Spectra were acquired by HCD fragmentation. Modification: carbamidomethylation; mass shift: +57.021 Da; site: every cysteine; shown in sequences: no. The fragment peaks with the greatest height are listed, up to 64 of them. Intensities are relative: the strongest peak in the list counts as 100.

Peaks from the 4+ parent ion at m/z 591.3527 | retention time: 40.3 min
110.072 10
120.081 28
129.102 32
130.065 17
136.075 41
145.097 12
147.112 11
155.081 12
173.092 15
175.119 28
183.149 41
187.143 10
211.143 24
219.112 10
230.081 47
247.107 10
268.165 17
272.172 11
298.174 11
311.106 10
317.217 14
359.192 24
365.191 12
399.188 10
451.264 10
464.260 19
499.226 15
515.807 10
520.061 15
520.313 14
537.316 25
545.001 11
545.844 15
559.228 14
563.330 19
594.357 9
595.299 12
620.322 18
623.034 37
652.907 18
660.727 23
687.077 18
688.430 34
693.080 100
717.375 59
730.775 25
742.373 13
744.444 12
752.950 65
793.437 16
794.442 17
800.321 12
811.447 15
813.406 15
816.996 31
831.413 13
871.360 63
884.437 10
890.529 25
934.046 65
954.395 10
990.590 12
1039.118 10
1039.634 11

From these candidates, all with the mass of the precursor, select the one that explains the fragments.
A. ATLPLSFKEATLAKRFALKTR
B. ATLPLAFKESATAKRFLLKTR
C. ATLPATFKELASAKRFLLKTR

Answer: A, ATLPLSFKEATLAKRFALKTR.

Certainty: confident
Interpreted peaks: imm. F at 120.081; a2 at 145.097; b2-H2O at 155.081; b2 at 173.092; y1 at 175.119; internal LP-CO at 183.149; internal LP at 211.143; internal FA at 219.112; b3-H2O at 268.165; internal PLS at 298.174; y18⁴⁺ at 520.061; y18⁴⁺ 13C at 520.313; y14³⁺ at 545.001; y9²⁺ at 545.844; y16³⁺ at 623.034; y11²⁺ at 652.907; y17³⁺ at 660.727; y12²⁺ at 688.430; y18³⁺ at 693.080; y19³⁺ at 730.775; y13²⁺ at 752.950; y14²⁺ at 816.996; y15²⁺ at 890.529; y16²⁺ at 934.046; y17²⁺ at 990.590; y18²⁺ at 1039.118